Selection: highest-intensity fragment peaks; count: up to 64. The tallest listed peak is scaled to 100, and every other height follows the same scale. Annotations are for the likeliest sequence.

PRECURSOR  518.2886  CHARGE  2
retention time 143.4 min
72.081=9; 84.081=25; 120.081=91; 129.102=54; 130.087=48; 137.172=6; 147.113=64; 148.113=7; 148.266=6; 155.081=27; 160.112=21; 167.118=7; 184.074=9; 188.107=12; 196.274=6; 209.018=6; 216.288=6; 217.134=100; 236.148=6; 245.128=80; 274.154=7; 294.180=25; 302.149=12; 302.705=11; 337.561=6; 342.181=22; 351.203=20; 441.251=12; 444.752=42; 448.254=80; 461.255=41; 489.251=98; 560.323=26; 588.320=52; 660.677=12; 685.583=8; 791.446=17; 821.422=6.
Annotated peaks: 72.08 imm. V, 84.08 imm. K-NH3, 120.08 imm. F, 129.10 y1-H2O, 130.09 y1-NH3, 147.11 y1, 155.08 int PG, 245.13 b4²⁺, 294.18 y2, 302.15 int PGF, 351.20 y3, 448.25 y4, 461.26 a4, 489.25 b4, 560.32 a5, 588.32 b5
Proposed sequence: LC[+57.0215]SKVPGFK 95%
PTMs: carbamidomethylation on C2; Chemical formula: C47H78N12O12S; Backbone bonds with an ion: 5 of 8; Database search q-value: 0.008; Species: Caenorhabditis elegans; Observed mass: 1034.563 Da; Order not shown by the fragments: L1-K4

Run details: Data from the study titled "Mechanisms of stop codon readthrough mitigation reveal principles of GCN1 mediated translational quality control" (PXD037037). Organisms in this study: Caenorhabditis elegans and Homo sapiens. Protease for the digest: trypsin. The instrument was Q Exactive HF, and the fragmentation method was HCD.